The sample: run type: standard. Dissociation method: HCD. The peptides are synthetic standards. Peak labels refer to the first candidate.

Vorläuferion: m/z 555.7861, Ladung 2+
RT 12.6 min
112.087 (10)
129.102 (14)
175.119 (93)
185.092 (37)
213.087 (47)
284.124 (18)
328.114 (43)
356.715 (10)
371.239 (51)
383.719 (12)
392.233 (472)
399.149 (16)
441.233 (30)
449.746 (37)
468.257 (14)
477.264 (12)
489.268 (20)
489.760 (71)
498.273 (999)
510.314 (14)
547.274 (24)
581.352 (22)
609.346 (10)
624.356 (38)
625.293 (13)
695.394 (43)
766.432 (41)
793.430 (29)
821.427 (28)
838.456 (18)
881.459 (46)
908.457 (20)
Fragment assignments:
- 112.09: imm(R-NH3)
- 175.12: y1
- 185.09: a2
- 213.09: b2
- 284.12: PDA internal
- 328.11: b3
- 356.72: y6 2+
- 371.24: y3
- 383.72: y7-NH3 2+
- 392.23: y7 2+
- 399.15: b4
- 441.23: y8-NH3 2+
- 449.75: y8 2+
- 489.27: y9-H2O 2+
- 489.76: y9-NH3 2+
- 498.27: y9 2+
- 510.31: y4-NH3
- 547.27: precursor-NH3 2+
- 624.36: y5-NH3
- 695.39: y6-NH3
- 766.43: y7-NH3
- 881.46: y8-NH3
Proposed sequence: DPDAANRPVR, 99%
Molecular formula: C45H75N17O16; Measured neutral mass: 1109.558 Da; Residues whose order the peaks leave open: A5-R7, P8-V9